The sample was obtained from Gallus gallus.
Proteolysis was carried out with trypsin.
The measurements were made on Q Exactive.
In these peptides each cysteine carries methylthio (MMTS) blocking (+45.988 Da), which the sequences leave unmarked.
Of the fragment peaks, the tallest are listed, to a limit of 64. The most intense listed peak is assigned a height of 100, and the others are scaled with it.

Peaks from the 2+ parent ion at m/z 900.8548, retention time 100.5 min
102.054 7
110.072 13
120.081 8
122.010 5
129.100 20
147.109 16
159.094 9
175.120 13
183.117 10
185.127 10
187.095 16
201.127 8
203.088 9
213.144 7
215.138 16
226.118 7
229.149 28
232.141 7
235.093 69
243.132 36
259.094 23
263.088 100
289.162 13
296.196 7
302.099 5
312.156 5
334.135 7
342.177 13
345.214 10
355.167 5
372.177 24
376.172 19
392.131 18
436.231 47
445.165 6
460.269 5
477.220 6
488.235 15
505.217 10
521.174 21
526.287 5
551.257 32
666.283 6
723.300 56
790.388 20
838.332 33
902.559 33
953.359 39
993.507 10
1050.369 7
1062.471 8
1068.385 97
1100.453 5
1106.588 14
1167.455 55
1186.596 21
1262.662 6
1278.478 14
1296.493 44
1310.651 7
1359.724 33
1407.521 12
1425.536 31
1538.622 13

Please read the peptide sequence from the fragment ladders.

Precursor record: m/z 900.8548 | charge 2+ | neutral mass 1799.695 Da.

Stepping through the y ions from the C-terminus, beginning from water plus a proton (19.018):
y1 175.120: +156.102 = R
y2 232.141: +57.021 = G
y3 289.162: +57.021 = G
y4 436.231: +147.069 = F
y5 551.257: +115.026 = D
y6 666.283: +115.026 = D
y7 723.300: +57.017 = G
y8 838.332: +115.032 = D
y9 953.359: +115.027 = D
y10 1068.385: +115.026 = D
y11 1167.455: +99.070 = V
y12 1296.493: +129.038 = E
y13 1425.536: +129.043 = E
y14 1538.622: +113.086 = L/I
Delta mass, final y ion to intact peptide (MH+): 262.08 = a gap, perhaps C(+45.99) + L/I, or D + F, or D + M(+15.99), or M + M

We read the b series from the N-terminus, starting from a proton (1.007):
b2 263.088: +262.081 = a gap, perhaps C(+45.99) + L/I, or D + F, or D + M(+15.99), or M + M
b3 376.172: +113.084 = L/I
b4 505.217: +129.045 = E

Reading, N- to C-terminus: [262.081]LEEVDDDGDDFGGR (unresolved stretches are given as masses). Each L may be isoleucine.

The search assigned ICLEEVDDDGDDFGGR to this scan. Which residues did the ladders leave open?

262.081 = IC(+45.99) (calculated 262.081)
Whole peptide: calculated 1799.698 Da, measured 1799.695.

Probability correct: 99%
Identified fragments:
263.09  b2+
1068.39  y10+
235.09  a2+
723.30  y7+
1167.46  y11+
436.23  y4+
1296.49  y12+
953.36  y9+
243.13  internal LE
838.33  y8+
551.26  y5+
1425.54  y13+
372.18  internal LEE
259.09  internal EE
521.17  internal CLEE
376.17  b3+
392.13  internal CLE
215.14  internal LE-CO
1278.48  y12-H2O+
289.16  y3+
175.12  y1+
1538.62  y14+
1407.52  y13-H2O+
505.22  b4+
120.08  immonium F
102.05  immonium E
232.14  y2+
1050.37  y10-H2O+
477.22  a4+
666.28  y6+